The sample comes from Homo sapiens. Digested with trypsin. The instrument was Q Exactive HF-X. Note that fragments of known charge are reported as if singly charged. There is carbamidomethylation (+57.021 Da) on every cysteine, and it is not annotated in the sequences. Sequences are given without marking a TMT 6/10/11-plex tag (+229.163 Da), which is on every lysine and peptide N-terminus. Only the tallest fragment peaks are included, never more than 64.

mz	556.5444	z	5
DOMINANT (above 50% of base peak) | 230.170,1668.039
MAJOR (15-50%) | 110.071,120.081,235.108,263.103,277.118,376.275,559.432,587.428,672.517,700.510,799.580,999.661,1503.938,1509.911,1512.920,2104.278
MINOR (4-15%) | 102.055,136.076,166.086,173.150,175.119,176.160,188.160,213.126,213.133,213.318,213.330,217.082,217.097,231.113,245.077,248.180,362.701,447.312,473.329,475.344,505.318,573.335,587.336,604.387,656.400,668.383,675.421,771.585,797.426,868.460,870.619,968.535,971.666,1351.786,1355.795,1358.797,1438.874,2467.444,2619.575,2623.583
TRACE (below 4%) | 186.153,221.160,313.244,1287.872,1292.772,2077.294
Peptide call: KLKTETDKENAEVK
Chance of being right: 0.99
Could also be: nothing close
PTMs: only the fixed ones
Formula: C109[13C]20H221N24[15N]5O36
Theoretical neutral mass: 2777.6877 Da
Precursor error: -0.7 ppm
Bonds covered: 8 of 13
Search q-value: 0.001
Protein match: Kinectin (KTN1, Q86UP2)
Explained peaks: 102.055 = immonium E | 230.170 = intact tag | 376.275 = y1 | 475.344 = y2 | 559.432 = a1 | 587.428 = b1 | 604.387 = y3 | 672.517 = a2 | 675.421 = y4 | 700.510 = b2 | 1287.872 = b5 | 1503.938 = b7 | 2104.278 = b10